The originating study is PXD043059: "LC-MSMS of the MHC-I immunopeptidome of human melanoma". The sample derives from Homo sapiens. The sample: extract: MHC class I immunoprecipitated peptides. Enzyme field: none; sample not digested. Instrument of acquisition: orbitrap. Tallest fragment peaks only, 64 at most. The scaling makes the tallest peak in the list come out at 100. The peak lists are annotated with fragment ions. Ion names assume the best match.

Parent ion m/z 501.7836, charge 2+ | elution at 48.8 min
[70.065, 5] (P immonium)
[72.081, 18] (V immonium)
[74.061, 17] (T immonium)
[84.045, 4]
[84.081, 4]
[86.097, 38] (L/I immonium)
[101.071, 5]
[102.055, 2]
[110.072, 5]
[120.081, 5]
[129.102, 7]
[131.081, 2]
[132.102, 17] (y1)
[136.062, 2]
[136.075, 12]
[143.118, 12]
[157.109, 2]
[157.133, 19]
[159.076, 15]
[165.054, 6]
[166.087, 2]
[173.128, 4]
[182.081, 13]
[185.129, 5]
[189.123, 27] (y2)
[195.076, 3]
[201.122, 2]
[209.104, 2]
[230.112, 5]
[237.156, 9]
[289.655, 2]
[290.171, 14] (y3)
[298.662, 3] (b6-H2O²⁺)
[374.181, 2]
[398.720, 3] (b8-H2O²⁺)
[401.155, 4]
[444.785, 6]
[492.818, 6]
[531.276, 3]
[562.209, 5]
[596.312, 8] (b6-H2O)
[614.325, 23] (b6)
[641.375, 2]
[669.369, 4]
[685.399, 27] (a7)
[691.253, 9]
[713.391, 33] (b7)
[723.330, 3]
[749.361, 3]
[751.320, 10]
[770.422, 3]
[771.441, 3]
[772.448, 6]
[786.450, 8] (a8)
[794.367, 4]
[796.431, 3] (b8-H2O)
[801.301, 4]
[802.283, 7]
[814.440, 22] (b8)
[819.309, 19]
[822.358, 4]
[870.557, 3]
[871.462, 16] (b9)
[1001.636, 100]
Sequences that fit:
1. RPATSTVTGL - 90%
PTMs: none
Formula: C42H75N13O15
Calculated mass: 1001.5506 Da
Precursor mass error: +2.1 ppm
Organism: Homo sapiens
Measured neutral mass: 1001.553 Da